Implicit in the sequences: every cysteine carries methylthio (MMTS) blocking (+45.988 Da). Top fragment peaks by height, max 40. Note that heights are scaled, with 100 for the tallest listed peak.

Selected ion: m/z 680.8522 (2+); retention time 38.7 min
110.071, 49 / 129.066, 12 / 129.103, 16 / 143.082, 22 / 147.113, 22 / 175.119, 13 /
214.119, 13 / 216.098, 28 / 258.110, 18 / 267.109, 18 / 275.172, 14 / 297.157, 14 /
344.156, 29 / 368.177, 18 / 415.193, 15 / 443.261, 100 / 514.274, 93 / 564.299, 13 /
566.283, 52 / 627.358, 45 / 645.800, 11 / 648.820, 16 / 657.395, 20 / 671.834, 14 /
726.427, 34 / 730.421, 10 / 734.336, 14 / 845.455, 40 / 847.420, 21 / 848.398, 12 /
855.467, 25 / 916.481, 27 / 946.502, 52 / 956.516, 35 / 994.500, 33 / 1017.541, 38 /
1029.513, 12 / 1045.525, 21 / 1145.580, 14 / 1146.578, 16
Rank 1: TNQATGMTLPAQK - very high, 99%
PTMs: none; Formula: C56H97N17O20S; Monoisotopic mass: 1359.6816 Da; Matched intensity: 37%; Bond coverage: 8 of 12; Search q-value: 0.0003; Protein: RNA helicase (Rig1, A0A8I6GKW7); Location: 668-680
Interpreted peaks: 147.113 = y1+ | 275.172 = y2+ | 443.261 = y4+ | 657.395 = y6+ | 845.455 = y8+ | 946.502 = y9+ | 1017.541 = y10+ | 216.098 = b2+ | 344.156 = b3+ | 415.193 = b4+ | 129.103 = y1-H2O+ | 564.299 = y11-H2O++ | 297.157 = internal-PAQ

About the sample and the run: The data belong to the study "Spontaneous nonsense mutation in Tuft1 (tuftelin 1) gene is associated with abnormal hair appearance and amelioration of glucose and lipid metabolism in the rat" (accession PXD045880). The material is from Rattus norvegicus. Protein digestion was performed with trypsin. The peptide ions were fragmented by HCD; the mass spectrometer was Orbitrap Exploris 480.